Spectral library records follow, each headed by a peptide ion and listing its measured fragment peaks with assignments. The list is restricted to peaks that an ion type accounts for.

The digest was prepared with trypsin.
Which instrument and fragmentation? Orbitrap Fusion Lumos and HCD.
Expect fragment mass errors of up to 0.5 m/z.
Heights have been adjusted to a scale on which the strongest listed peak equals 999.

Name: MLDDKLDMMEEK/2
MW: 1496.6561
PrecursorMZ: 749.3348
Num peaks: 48
217.2 999 a2
245.1 225 b2
258.2 310 y2-H2O
276.2 323 y2
360.2 205 b3
387.2 189 y3-H2O
405.3 145 y3
475.2 165 b4
512.4 119 y8²⁺
536.3 201 y4
537.4 42 y4 isotope
569.9 254 y9²⁺
585.4 80 b5-H2O
603.4 108 b5
618.6 93 y10-H2O²⁺
627.5 359 y10²⁺
667.4 390 y5
668.3 96 y5 isotope
684.1 406 y11²⁺
698.4 97 b6-H2O
716.5 178 b6
717.4 63 b6 isotope
740.6 101 prec-H2O²⁺
782.4 553 y6
783.4 179 y6 isotope
813.5 39 b7-H2O
831.5 221 b7
832.4 77 b7 isotope
877.4 80 y7-H2O
895.5 632 y7
896.4 241 y7 isotope
944.6 35 b8-H2O
962.5 173 b8
963.5 68 b8 isotope
1023.5 289 y8
1024.5 128 y8 isotope
1093.5 82 b9
1094.5 49 b9 isotope
1138.5 278 y9
1139.6 153 y9 isotope
1222.5 102 b10
1223.5 48 b10 isotope
1235.6 88 y10-H2O
1253.6 724 y10
1254.6 413 y10 isotope
1351.6 53 b11
1366.7 147 y11
1367.7 92 y11 isotope
Reliability: confident, 99%

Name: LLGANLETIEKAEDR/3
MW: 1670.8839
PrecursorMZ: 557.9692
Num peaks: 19
175.1 89 y1
199.2 331 a2
227.2 105 b2
290.3 74 y2
469.4 75 b5
481.4 67 y8²⁺
490.3 105 y4
528.1 93 b10²⁺
602.6 106 y10²⁺
618.4 122 y5
659.5 131 y11²⁺
723.6 999 y13²⁺
747.4 151 y6
780.2 270 y14²⁺
860.4 80 y7
961.5 210 y8
962.6 123 y8 isotope
1090.6 173 y9
1091.6 89 y9 isotope
Reliability: confident, 99%